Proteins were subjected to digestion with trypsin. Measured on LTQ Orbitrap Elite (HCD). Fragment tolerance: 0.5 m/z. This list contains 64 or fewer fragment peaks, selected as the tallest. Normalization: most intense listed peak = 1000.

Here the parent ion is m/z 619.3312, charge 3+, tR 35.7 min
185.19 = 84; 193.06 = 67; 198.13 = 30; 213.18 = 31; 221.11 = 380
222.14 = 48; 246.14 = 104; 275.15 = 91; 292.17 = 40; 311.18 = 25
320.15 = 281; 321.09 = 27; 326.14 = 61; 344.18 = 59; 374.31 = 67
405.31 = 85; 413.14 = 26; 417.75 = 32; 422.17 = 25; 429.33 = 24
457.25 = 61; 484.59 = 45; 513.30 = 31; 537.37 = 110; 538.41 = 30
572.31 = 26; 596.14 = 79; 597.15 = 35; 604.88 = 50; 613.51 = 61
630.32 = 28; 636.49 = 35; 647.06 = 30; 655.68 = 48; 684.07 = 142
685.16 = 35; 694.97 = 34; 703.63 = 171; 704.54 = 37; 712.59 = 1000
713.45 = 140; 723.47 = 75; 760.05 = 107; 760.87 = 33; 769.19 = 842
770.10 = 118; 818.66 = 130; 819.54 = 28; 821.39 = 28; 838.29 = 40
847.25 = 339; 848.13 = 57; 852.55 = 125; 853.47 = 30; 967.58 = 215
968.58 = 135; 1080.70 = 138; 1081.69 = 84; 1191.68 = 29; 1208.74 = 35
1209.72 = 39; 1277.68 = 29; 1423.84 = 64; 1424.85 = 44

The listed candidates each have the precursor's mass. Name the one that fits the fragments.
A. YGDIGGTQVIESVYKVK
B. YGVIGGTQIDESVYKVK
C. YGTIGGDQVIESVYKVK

B.

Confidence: very strong
Fragment assignments:
246.14	y2 +VK
374.31	y3 +K
537.37	y4 +Y
636.49	y5 +V
723.47	y6 +S
852.55	y7 +E
967.58	y8 +D
1080.70	y9 +I
1208.74	y10 +Q
604.88	y10²⁺
684.07	y12²⁺ +GT
1423.84	y13 +G
712.59	y13²⁺
769.19	y14²⁺ +I
818.66	y15²⁺ +V
847.25	y16²⁺ +G
221.11	b2 +YG
320.15	b3 +V
1191.68	y10-NH3
703.63	y13-H2O²⁺
760.05	y14-H2O²⁺
630.32	b7-H2O
193.06	a2
292.17	a3
405.31	a4
538.41	y4 iso1
853.47	y7 iso1
968.58	y8 iso1
1081.69	y9 iso1
1424.85	y13 iso1